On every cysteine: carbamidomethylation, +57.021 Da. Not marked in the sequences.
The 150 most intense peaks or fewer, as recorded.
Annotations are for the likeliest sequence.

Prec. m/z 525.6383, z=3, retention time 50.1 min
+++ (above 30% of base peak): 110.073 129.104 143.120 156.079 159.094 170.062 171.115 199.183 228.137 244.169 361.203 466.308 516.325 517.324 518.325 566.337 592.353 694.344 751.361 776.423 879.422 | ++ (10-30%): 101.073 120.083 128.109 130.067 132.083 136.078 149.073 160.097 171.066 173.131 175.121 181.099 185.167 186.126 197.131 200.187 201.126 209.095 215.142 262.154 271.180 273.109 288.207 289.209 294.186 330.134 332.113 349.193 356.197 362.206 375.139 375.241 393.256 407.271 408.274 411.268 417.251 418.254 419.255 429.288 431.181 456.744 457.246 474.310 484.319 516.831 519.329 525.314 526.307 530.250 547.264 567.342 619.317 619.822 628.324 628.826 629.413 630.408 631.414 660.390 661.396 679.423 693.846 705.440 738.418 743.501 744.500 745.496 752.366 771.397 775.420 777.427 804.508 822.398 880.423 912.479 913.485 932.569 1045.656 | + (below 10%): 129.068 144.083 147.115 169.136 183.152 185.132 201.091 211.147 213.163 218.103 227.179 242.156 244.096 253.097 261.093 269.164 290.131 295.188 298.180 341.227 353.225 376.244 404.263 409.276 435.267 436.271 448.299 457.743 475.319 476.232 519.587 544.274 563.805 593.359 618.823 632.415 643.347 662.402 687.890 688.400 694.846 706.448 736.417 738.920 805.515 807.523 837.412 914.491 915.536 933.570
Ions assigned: {"147.115": "y1", "244.169": "y2", "429.288": "y4", "592.353": "y5", "705.440": "y6", "353.225": "y6^2", "804.508": "y7", "932.569": "y8", "1045.656": "y9", "687.890": "y12^2", "738.418": "y13^2", "201.126": "b2", "431.181": "b4", "530.250": "b5", "771.397": "b7", "129.104": "y1-18", "915.536": "y8-17", "173.131": "a2", "101.073": "immonium Q", "136.078": "immonium Y", "593.359": "y5+i", "706.448": "y6+i", "738.920": "y13^2+i", "805.515": "y7+i", "933.570": "y8+i"}
Candidate sequences: {"VTDDVLQVIYGKPK": "90%"}
Mods: none
Molecular formula: C72H119N17O22
Error: +13.6 ppm
Backbone bonds with an ion: 11 of 13
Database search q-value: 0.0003
From protein: ATP-dependent helicase/deoxyribonuclease subunit B (addB, A0AAW8RCI4)
Taxon: Carnobacterium divergens
Precursor neutral mass: 1573.893 Da
Residues the ladder does not order: G11-K12
Apparently also in the isolation window: WMENVHDWVISR, charge 3, m/z 524.59; its peaks: y1 175.121, y2 262.154, y3 375.241, y4 474.310, y5 660.390, y6 775.420, y7 912.479

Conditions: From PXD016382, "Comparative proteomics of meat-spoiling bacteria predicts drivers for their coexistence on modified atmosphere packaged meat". Experimental condition: material: bacterial cells; medium: meat simulation medium; time: exponential growth phase. The sample was digested using trypsin. Instrument: Q Exactive HF-X; fragmentation: HCD.